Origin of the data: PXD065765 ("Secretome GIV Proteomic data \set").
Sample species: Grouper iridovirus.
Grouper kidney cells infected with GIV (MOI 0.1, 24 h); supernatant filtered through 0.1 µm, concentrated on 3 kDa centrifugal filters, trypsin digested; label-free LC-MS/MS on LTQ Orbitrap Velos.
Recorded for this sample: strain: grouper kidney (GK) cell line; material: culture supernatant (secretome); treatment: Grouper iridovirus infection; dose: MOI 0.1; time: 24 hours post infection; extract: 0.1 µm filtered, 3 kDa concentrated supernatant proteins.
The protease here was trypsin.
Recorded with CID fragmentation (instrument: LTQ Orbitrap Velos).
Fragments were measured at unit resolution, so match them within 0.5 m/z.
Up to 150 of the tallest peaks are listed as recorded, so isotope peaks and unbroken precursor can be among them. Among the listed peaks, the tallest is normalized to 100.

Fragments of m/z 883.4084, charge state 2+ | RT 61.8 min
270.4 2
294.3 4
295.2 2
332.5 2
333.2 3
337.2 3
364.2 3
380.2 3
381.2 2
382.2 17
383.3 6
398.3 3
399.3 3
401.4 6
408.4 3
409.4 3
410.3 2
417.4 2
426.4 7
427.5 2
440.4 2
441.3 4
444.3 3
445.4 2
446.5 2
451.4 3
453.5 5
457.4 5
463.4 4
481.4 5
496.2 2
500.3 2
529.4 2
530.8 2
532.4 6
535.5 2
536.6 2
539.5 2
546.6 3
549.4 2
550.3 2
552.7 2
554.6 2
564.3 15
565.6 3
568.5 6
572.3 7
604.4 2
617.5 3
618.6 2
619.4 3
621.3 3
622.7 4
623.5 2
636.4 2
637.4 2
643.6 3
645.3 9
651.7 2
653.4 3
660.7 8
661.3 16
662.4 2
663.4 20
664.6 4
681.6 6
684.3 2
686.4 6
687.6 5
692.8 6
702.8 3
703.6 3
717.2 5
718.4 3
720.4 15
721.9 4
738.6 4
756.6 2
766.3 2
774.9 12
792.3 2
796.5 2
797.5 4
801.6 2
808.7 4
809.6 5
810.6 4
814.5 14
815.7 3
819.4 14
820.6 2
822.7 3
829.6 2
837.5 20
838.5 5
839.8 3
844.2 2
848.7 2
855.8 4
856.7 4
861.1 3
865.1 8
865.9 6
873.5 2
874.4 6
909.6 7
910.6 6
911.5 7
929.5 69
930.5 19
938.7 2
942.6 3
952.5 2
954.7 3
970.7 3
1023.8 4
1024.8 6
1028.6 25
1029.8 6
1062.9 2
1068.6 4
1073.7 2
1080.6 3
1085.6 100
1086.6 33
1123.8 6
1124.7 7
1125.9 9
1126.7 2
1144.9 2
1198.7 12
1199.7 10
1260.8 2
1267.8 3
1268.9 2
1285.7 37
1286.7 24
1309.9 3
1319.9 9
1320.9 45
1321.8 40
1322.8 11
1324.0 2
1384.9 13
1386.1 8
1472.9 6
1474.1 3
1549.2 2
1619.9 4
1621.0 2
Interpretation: SMYVSLGVDQNDYFK
Confidence in the match: 99%
Modified residues: none | Molecular formula: C79H116N18O26S | Mass error: -0.4 ppm | Protein: Sema domain-containing protein (GIV87, Q5GAC9) | Location: 97-111 | Protein's organism: Grouper iridovirus | Precursor neutral mass: 1764.802 Da
Annotated peaks: 1085.6 is y9; 929.5 is y7; 1285.7 is y11; 1086.6 is y9 iso1; 1028.6 is y8; 1286.7 is y11 iso1; 663.4 is b6-H2O; 837.5 is b8; 930.5 is y7 iso1; 382.2 is b3; 720.4 is b7-H2O; 819.4 is b8-H2O; 814.5 is y6; 1384.9 is y12; 1198.7 is y10; 774.9 is y13++; 1199.7 is y10 iso1; 911.5 is y7-H2O; 572.3 is y4; 1029.8 is y8 iso1; 681.6 is b6; 568.5 is b5; 686.4 is y5; 457.4 is y3; 838.5 is b8 iso1; 481.4 is b4; 809.6 is a8; 664.6 is b6-H2O iso1; 1619.9 is b14; 738.6 is b7; 463.4 is b4-H2O; 797.5 is y6-NH3; 294.3 is y2; 1080.6 is b10; 815.7 is y6 iso1; 364.2 is b3-H2O; 653.4 is a6; 1267.8 is y11-H2O; 820.6 is b8-H2O iso1; 796.5 is y6-H2O; 1621.0 is b14 iso1; 952.5 is b9; 1268.9 is y11-H2O iso1